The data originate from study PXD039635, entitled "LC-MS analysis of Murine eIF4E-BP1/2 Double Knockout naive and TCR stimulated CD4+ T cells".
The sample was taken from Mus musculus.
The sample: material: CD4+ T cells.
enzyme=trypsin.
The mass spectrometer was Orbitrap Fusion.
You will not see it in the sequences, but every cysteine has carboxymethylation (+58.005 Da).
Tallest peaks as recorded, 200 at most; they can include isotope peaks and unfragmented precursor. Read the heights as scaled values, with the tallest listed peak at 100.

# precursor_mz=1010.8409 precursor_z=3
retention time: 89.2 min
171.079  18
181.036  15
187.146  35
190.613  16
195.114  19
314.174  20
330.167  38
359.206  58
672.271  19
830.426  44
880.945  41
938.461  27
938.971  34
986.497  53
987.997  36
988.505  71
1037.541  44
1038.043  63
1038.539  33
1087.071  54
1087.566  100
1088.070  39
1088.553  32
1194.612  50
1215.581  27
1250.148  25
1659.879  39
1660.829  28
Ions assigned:
359.206,y3
986.497,y9
830.426,y15(2+)
880.945,y16(2+)
938.461,y17(2+)
987.997,y18(2+)
1037.541,y19(2+)
1087.071,y20(2+)
330.167,b3
187.146,a2
314.174,internal-DVV
938.971,y17(2+) 13C
988.505,y18(2+) 13C
1038.043,y19(2+) 13C
1038.539,y19(2+) 13C2
1087.566,y20(2+) 13C
1088.070,y20(2+) 13C2
ID: TLDWQDVVVVDTPSFIQTPGTEKDPSR
How sure: 0.90
Other candidates: -
PTMs: none | Calculated monoisotopic mass: 3029.4982 Da | Mass error: +0.9 ppm | Bond coverage: 9 of 26 | Protein match: GTPase IMAP family member 8 (Gimap8, Q75N62) | Position in protein: 520-546 | Protein's organism: Mus musculus | Precursor neutral mass: 3029.501 Da | Order not shown by the fragments: T1-D3, W4-V7, P13-T18, P19-D24, P25-R27